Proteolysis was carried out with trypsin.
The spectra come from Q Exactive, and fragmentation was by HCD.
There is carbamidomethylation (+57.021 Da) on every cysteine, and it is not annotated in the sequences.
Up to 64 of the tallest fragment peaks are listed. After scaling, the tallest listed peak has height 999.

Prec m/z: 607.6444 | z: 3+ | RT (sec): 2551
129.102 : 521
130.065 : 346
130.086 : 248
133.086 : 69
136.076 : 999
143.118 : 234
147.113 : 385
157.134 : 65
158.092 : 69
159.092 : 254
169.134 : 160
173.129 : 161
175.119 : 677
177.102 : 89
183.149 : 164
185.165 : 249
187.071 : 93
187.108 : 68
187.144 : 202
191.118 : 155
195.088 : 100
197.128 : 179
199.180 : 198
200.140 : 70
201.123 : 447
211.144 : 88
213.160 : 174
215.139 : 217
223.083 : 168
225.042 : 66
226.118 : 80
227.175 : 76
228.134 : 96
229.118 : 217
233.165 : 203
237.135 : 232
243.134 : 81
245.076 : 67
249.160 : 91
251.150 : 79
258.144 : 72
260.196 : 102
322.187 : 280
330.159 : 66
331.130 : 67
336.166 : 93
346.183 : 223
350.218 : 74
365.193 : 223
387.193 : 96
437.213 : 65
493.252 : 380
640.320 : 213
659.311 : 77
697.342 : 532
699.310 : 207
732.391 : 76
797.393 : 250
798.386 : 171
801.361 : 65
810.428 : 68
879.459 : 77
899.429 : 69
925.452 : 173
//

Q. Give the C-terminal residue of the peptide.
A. Arginine (R).

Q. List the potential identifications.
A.
#1 VHQFDLGVDLGFFGNR [99%]

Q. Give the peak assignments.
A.
158.092,y1-NH3
175.119,y1
237.135,b2
346.183,y3
365.193,b3
493.252,y4
640.320,y5
697.342,y6
797.393,b7
810.428,y7
925.452,y8

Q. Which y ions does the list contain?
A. y1, y3, y4, y5, y6, y7 and y8.

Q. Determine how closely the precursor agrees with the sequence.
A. Taking 607.6408 as the calculated m/z, the error equals +5.9 ppm.

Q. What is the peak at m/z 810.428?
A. Ion y7 is the peak at m/z 810.428: the last 7 residues (LGFFGNR), charge 1+.

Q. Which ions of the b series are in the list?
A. b2, b3 and b7.